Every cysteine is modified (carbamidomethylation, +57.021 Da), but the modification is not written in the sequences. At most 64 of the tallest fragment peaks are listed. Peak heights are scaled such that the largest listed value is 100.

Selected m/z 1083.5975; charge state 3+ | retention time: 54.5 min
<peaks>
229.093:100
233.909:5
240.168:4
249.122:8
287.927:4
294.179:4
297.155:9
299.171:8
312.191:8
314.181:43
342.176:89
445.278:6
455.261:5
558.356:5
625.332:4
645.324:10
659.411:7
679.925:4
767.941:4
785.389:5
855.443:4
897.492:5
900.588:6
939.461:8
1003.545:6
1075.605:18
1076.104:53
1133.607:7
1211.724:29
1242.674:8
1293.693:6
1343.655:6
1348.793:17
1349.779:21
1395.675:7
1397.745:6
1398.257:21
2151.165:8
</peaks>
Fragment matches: y4 = 445.278; y5 +I = 558.356; y6 +T = 659.411; y8 +KL = 900.588; y11 +PVD = 1211.724; y12 +H = 1348.793; y19^2 = 1075.605; y25^2 = 1397.745; b2 +(+43.01)-QG = 229.093; b3 +L = 342.176; b4 +L = 455.261; a3 = 314.181; internal TF = 249.122; internal PLT-H2O = 294.179; internal IQG = 299.171; internal PLT = 312.191; internal PLTFAD = 645.324
Candidate sequences: {"(+43.01)-QGLLPLTFADPADYNKIHPVDKLTIQGLK": "strong"}
PTMs: carbamylation on the N-terminus; Monoisotopic mass: 3247.7605 Da; Mass error: +3.1 ppm; Intensity explained: 65%; Backbone bonds with an ion: 10 of 28; Protein: Aconitate hydratase, mitochondrial (ACO2, Q99798); Organism: Homo sapiens; Stretches of unproven order: Q1-G2, P5-D10, P11-I17, P19-D21, K22-L23, Q26-K29

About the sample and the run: organism=Homo sapiens. The sample: material: lung tissue; clinical group: lung squamous cell carcinoma tumor; method: label-free LC-MS/MS, Q Exactive, basic reversed-phase fractionation; fraction: bRPLC fraction 06. Digestion protease: trypsin. The data were collected using HCD fragmentation.